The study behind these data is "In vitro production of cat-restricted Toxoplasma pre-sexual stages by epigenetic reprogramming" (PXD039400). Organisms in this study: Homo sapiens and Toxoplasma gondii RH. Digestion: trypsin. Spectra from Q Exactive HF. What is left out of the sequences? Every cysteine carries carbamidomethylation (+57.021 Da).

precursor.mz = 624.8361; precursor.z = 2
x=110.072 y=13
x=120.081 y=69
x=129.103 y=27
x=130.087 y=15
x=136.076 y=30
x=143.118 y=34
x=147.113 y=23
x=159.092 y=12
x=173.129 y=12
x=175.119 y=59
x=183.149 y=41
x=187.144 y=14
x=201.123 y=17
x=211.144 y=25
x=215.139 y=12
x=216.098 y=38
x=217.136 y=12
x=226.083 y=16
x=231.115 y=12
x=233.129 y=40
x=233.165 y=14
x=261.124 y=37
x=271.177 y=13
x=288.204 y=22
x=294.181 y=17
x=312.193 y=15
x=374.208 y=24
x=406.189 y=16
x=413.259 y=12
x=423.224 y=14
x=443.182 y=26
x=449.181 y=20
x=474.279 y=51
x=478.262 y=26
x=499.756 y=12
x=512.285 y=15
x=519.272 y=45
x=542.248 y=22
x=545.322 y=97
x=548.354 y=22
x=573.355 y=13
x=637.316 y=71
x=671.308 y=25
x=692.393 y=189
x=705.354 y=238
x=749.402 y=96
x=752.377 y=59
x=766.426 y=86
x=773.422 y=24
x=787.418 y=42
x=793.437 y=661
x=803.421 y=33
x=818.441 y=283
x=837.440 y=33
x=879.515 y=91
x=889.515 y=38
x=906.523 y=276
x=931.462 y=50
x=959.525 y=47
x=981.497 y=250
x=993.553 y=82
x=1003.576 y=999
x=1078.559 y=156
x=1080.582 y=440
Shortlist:
1. GLPYLWLACR, probability 0.99
Bonds covered: 7 of 9
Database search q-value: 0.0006
Protein: TPR domain-containing protein (BN1205_083045, V4Z0B6)
Residues: 363-372
Species: Toxoplasma gondii
Measured neutral mass: 1247.658 Da
Order taken from the database: G1-L2, A8-C9
Annotated peaks:
m/z 136.076: Y immonium
m/z 143.118: a2
m/z 159.092: W immonium
m/z 175.119: y1
m/z 374.208: internal-LPY
m/z 406.189: y3
m/z 413.259: internal-LWL
m/z 519.272: y4
m/z 705.354: y5
m/z 818.441: y6
m/z 981.497: y7
m/z 1078.559: y8
Looks chimeric with: NEPLTFAWLR (2+, m/z 623.84): y2 288.204, y4 545.322, y5 692.393, y6 793.437, y7 906.523, y8 1003.576